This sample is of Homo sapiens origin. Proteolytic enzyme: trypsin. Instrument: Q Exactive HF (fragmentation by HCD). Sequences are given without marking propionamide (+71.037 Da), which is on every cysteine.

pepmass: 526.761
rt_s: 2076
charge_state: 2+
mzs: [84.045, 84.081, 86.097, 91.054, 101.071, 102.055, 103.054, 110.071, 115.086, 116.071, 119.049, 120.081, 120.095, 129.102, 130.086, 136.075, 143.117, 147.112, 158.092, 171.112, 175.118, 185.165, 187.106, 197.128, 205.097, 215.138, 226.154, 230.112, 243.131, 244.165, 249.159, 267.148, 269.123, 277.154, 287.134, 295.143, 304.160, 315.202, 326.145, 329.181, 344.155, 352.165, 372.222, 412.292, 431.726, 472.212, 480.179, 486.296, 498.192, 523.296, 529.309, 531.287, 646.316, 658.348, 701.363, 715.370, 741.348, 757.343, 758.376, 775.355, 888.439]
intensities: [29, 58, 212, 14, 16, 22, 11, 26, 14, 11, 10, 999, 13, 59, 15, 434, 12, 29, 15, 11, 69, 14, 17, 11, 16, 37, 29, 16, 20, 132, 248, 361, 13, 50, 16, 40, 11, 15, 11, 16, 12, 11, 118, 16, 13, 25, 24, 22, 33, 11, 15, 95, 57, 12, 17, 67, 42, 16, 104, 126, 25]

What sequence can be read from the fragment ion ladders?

Converting the precursor at m/z 526.761 (2+) to neutral mass gives 1051.507 Da.

y-ion ladder, read starting at the C-terminus, from H2O plus a proton (19.018):
y1 147.112: +128.094 = K
y2 244.165: +97.053 = P
y3 315.202: +71.037 = A
y4 372.222: +57.020 = G
y5 529.309: +157.087 = R(+0.98)
y7 701.363: +172.054 = perhaps D + G (order unknown)
y8 758.376: +57.013 = G
The gap from the last y ion to the whole peptide (MH+) is 294.14, which corresponds to tentatively F + F

The b ions, taken from the N-terminus, build up from a proton (1.007):
b2 295.143: +294.136 = tentatively F + F
b3 352.165: +57.022 = G

These singly charged ions give only part of the sequence: <294.136>G<172.054>R(cit)GAPK.

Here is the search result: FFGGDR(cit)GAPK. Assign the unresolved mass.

- FF: calculated 294.137, observed 294.136
- GD: calculated 172.048, observed 172.054
The whole peptide comes to 1051.509 Da, against 1051.507 measured.

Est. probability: 90%
Peak labels: y1 (147.112); y2 (244.165); y3 (315.202); y4 (372.222); y5 (529.309); y7 (701.363); y8 (758.376); b2 (295.143); b3 (352.165); y1-H2O (129.102); y1-NH3 (130.086); y2-H2O (226.154); y8-NH3 (741.348); a2 (267.148); internal-FG (205.097); Imm-K-NH3 (84.081); Imm-F (120.081)